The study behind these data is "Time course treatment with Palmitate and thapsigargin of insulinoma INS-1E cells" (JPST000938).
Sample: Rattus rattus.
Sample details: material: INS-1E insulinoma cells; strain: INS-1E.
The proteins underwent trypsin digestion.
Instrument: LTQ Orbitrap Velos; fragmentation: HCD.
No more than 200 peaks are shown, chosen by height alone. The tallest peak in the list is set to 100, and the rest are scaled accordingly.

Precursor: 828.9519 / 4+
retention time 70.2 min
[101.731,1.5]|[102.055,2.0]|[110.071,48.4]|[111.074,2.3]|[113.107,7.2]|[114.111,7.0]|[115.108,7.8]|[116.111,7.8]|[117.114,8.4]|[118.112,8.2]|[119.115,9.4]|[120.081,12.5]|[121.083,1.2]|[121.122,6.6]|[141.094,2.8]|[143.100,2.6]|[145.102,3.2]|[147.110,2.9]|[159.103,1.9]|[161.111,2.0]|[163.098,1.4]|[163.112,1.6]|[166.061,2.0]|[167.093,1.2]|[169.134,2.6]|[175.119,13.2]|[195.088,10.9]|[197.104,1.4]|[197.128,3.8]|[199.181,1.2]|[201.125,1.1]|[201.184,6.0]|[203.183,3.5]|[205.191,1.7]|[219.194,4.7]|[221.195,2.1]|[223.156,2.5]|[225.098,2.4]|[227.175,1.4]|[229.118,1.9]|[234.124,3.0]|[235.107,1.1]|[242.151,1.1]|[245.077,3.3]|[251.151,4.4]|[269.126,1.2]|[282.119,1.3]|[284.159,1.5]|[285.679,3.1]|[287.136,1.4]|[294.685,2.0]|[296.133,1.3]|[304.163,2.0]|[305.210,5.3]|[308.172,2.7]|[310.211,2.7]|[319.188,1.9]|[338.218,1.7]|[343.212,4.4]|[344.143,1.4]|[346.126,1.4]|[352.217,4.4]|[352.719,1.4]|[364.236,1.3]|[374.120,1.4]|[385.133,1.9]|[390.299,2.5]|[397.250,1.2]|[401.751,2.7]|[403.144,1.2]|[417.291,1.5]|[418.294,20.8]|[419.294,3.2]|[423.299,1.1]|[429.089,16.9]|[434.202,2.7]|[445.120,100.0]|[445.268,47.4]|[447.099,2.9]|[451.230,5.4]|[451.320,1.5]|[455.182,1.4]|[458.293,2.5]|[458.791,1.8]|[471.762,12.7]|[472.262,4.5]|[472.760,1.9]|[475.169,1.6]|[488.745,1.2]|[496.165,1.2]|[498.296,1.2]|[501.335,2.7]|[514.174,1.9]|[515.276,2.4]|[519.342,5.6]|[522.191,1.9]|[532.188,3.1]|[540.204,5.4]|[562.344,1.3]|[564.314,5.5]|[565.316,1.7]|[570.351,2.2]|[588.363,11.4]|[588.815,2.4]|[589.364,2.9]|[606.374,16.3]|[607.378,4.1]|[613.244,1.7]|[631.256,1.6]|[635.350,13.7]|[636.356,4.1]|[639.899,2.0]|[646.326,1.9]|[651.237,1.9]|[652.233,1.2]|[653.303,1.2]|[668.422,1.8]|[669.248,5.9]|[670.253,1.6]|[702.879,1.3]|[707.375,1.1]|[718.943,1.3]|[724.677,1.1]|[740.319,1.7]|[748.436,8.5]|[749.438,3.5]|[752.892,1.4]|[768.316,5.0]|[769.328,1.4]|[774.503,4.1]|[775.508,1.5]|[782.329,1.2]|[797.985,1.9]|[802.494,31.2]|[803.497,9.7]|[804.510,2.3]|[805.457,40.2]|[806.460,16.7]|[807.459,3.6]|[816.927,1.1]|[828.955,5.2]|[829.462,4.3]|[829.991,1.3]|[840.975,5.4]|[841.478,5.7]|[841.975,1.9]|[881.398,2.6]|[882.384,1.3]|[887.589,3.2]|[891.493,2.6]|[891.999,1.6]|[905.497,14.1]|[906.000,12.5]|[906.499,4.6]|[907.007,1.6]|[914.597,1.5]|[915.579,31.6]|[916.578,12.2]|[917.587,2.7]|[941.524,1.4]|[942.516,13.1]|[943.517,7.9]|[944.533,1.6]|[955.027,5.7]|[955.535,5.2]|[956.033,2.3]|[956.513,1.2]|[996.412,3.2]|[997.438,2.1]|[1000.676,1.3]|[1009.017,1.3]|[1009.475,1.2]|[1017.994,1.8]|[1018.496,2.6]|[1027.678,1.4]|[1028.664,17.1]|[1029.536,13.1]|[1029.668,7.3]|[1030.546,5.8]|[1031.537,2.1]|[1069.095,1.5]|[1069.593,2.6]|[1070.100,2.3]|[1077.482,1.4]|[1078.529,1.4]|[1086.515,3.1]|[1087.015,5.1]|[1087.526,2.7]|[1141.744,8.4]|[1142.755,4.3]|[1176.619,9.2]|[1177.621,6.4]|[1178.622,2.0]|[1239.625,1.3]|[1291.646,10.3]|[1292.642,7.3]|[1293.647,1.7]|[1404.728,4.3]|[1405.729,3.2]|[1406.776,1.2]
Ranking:
1. [iTRAQ8plex]-ITSPVLIIHGTEDEVIDFSHGLALFER, probability 0.99
PTMs: an iTRAQ 8-plex tag on the N-terminus | Theoretical neutral mass: 3311.7708 Da | Error: +2.3 ppm | Explained intensity: 68% | Bond coverage: 24 of 26 | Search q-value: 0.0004 | Observed mass: 3311.778 Da
Fragment ions: 110.071 immonium H, 805.457 y7, 915.579 b6, 802.494 b5, 418.294 b1, 1028.664 b7, 806.460 y7 iso1, 606.374 b3, 905.497 b14++, 635.350 y5, 175.119 y1, 1029.536 y9, 942.516 y8, 471.762 y8++, 906.000 b14++ iso1, 916.578 b6 iso1, 588.363 b3-H2O, 195.088 internal-HG, 1291.646 y11, 803.497 b5 iso1, 119.115 reporter, 1176.619 y10, 748.436 y6, 1141.744 b8, 117.114 reporter, 118.112 reporter, 943.517 y8 iso1, 115.108 reporter, 116.111 reporter, 1292.642 y11 iso1, 1029.668 b7 iso1, 113.107 reporter, 114.111 reporter, 121.122 reporter, 1177.621 y10 iso1, 1030.546 y9 iso1, 841.478 b13++ iso1, 955.027 b15++, 519.342 b2, 564.314 y4, 840.975 b13++, 451.230 y3, 305.210 tag ion, 955.535 b15++ iso1, 828.955 parent++++, 1087.015 y19++ iso1, 906.499 b14++ iso2, 472.262 y8++ iso1, 251.151 internal-IH, 1142.755 b8 iso1, 1404.728 y12, 774.503 a5, 636.356 y5 iso1, 607.378 b3 iso1, 197.128 internal-PV, 807.459 y7 iso2, 749.438 y6 iso1, 245.077 internal-ED, 419.294 b1 iso1, 887.589 a6, 1405.729 y12 iso1, 1086.515 y19++, 589.364 b3-H2O iso1, 501.335 b2-H2O, 434.202 y3-NH3, 1087.526 y19++ iso2, 308.172 internal-IHG, 917.587 b6 iso2, 310.211 internal-PVL, 1069.593 b17++ iso1, 169.134 internal-PV-CO, 1018.496 y18++ iso1, 390.299 a1, 223.156 internal-IH-CO, 225.098 internal-SH, 515.276 y9++, 588.815 y10++, 111.074 immonium H iso1, 956.033 b15++ iso2, 1070.100 b17++ iso2, 804.510 b5 iso2, 1031.537 y9 iso2, 102.055 immonium E, 1178.622 y10 iso2, 639.899 b9++, 304.163 y2, 229.118 internal-EV, 841.975 b13++ iso2, 646.326 y11++, 472.760 y8++ iso2, 1017.994 y18++, 668.422 b10++, 1293.647 y11 iso2, 565.316 y4 iso1, 944.533 y8 iso2, 907.007 b14++ iso3, 475.169 internal-TEDE, 775.508 a5 iso1, 1069.095 b17++, 284.159 internal-SPV, 346.126 internal-TED, 344.143 internal-DEV, 287.136 y2-NH3, 374.120 internal-EDE, 227.175 internal-LI, 197.104 internal-SH-CO, 718.943 b11++, 1000.676 a7, 296.133 internal-HGT, 282.119 internal-SHG, 364.236 internal-IIH, 702.879 y12++, 199.181 internal-LI-CO, 397.250 internal-SPVL, 1009.475 y18-NH3++, 403.144 internal-GTED, 167.093 internal-HG-CO, 235.107 internal-FS, 423.299 internal-PVLI, 724.677 y19+++, 242.151 internal-GLA, 201.125 internal-EV-CO, 816.927 y14++